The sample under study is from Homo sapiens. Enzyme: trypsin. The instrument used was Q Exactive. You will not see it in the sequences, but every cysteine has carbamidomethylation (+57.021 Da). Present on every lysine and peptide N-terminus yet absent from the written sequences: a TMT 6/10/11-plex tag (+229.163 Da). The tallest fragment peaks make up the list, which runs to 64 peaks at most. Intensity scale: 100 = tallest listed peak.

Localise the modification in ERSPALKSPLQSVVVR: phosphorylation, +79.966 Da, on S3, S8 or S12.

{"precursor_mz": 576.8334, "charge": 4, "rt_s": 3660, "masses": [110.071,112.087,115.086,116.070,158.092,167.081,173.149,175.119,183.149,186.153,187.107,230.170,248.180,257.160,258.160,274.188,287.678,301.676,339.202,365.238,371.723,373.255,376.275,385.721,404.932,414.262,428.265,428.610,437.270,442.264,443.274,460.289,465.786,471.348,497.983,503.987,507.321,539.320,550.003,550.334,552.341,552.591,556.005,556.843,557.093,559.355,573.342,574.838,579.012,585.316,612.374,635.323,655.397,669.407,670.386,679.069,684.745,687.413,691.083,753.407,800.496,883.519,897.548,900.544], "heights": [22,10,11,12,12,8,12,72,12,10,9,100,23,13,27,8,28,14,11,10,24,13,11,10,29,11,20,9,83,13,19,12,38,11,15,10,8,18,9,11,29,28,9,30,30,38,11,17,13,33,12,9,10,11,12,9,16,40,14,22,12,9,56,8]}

Modified at S8: ERSPALKS(ph)PLQSVVVR. Putting the modification on S8 matches y(5) at 559.355, y(6) at 687.413 and y(8) at 897.548; putting it on S12 does not. Localization to S8 is in line with b(3)(2+) at 301.676, b(7)(3+) at 414.262 and b(6)(2+) at 442.264; localization to S3 is not.

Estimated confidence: 99%
Fragment ions:
112.087: imm R-NH3
158.092: y(1)-NH3
175.119: y(1)
230.170: tag ion
257.160: y(2)-NH3
258.160: b(2)(2+)
274.188: y(2)
301.676: b(3)(2+)
339.202: int. PLQ
373.255: y(3)
385.721: b(5)(2+)
414.262: b(7)(3+)
442.264: b(6)(2+)
552.341: p-H3PO4(4+)
552.591: p-H3PO4(4+) isotope
559.355: y(5)
585.316: b(3)-NH3
612.374: b(7)-NH3(2+)
655.397: b(8)-H3PO4(2+)
669.407: y(6)-H2O
670.386: y(6)-NH3
687.413: y(6)
753.407: b(5)-NH3
800.496: y(7)
883.519: b(6)
897.548: y(8)